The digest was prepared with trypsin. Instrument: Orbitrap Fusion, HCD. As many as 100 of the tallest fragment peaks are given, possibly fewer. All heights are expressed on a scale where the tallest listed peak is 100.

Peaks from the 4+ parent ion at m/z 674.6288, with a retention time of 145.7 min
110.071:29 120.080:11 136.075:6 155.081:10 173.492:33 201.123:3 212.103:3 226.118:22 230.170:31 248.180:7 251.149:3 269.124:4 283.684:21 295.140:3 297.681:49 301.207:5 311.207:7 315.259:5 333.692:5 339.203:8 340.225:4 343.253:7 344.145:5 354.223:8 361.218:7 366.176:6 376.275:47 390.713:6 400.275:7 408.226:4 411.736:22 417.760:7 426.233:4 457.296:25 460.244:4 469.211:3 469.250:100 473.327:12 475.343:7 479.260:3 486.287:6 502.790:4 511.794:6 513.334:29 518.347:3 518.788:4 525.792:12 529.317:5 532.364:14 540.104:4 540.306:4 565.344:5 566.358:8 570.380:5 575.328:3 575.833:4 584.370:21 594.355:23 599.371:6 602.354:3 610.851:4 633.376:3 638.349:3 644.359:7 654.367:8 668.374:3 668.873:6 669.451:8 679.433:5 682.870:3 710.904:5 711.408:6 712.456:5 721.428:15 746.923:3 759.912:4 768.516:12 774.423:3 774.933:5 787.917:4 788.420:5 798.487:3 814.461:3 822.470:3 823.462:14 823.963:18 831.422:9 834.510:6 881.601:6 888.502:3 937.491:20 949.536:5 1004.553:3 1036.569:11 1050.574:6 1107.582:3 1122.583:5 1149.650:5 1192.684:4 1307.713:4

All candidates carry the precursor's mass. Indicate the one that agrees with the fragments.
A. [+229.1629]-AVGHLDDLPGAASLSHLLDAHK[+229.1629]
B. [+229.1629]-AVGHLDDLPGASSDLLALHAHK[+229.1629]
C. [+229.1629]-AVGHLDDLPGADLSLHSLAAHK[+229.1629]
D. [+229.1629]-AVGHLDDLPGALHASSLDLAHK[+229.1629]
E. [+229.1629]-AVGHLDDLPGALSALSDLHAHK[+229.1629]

E: [+229.1629]-AVGHLDDLPGALSALSDLHAHK[+229.1629].

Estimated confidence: 99%
Peak identities: y1 +K[+229.1629] at 376.275; y2 +H at 513.334; y3 +A at 584.370; y4 +H at 721.428; y4(2+) at 361.218; y5 +L at 834.510; y5(2+) at 417.760; y6 +D at 949.536; y7 +S at 1036.569; y7(2+) at 518.788; y8 +L at 1149.650; y8(2+) at 575.328; y9(2+) +A at 610.851; y10 +S at 1307.713; y10(2+) at 654.367; y11(2+) +L at 710.904; y13(2+) +GA at 774.933; y14(2+) +P at 823.462; b1 +[+229.1629]-A at 301.207; b2 +V at 400.275; b3 +G at 457.296; b4 +H at 594.355; b4(2+) at 297.681; b5(2+) +L at 354.223; b6 +D at 822.470; b6(2+) at 411.736; b7 +D at 937.491; b7(2+) at 469.250; b8 +L at 1050.574; b8(2+) at 525.792; b11(2+) +PGA at 638.349; y3-18 at 566.358; y14-18(2+) at 814.461; b7-18(2+) at 460.244; internal PG at 155.081; internal LS at 201.123; internal PGA at 226.118; internal HL at 251.149; internal LPGA at 339.203; internal LDD at 344.145; internal HLD at 366.176; internal PGALS at 426.233; immonium H at 110.071; tag ion at 230.170; y8(2+)+i at 575.833; y11(2+)+i at 711.408; y14(2+)+i at 823.963